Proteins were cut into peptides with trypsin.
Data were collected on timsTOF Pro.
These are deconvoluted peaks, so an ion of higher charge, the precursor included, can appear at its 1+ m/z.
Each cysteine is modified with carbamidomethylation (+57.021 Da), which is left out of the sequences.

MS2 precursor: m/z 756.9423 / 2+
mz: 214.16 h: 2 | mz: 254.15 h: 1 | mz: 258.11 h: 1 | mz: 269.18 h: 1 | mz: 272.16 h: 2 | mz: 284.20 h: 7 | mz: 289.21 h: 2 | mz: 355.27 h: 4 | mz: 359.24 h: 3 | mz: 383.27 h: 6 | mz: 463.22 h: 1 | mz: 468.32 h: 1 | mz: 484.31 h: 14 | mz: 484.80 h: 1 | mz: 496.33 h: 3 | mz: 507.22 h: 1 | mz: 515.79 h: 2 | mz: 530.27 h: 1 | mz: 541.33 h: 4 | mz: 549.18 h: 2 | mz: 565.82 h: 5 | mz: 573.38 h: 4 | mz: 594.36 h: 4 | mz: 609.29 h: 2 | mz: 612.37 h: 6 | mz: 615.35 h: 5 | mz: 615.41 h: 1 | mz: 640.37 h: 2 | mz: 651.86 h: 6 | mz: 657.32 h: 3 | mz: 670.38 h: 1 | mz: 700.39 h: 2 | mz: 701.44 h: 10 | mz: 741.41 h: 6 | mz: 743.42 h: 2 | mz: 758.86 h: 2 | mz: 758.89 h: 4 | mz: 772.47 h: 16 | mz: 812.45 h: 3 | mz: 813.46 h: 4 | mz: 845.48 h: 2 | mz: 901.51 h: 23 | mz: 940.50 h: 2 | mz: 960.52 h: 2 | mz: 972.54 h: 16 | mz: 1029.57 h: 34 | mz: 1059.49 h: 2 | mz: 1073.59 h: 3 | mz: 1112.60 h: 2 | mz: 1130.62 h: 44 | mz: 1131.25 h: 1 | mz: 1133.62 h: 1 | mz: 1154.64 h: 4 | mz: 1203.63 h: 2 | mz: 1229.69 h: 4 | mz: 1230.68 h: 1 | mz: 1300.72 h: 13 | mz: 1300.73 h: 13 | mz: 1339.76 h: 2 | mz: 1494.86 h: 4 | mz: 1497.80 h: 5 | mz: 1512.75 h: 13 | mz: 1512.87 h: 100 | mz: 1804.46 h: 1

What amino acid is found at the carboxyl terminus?
Arginine, symbol R.

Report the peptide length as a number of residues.
Residues: 14.

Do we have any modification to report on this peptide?
Yes, record hydroxyisobutyrylation on K11.

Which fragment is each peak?
258.11: int. GAE; 272.16: int. AVT; 284.20: b3+; 355.27: a4+; 359.24: y3+; 383.27: b4+; 484.31: b5+; 541.33: b6+; 565.82: y10++; 573.38: y4+; 594.36: b7-H2O+; 612.37: b7+; 615.35: y11++; 700.39: y13++; 701.44: y5+; 741.41: b8+; 772.47: y6+; 812.45: b9+; 901.51: y7+; 940.50: b10+; 972.54: y8+; 1029.57: y9+; 1112.60: y10-H2O+; 1130.62: y10+; 1154.64: b11+; 1229.69: y11+; 1300.72: y12+; 1512.87: precursor+

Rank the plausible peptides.
IVAVTGAEAQK(+86.04)ALR
Confidence: 90%

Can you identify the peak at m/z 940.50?
The peak at m/z 940.50 comes from b10+, that is, the first 10 residues (IVAVTGAEAQ), charge 1+.

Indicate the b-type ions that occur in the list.
b3, b4, b5, b6, b7, b8, b9, b10 and b11.

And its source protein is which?
Alanine--tRNA ligase, cytoplasmic (Aars1, Q8BGQ7), residues 752 to 765.

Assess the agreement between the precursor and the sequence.
We calculate m/z 756.9408, so the error is +1.9 ppm.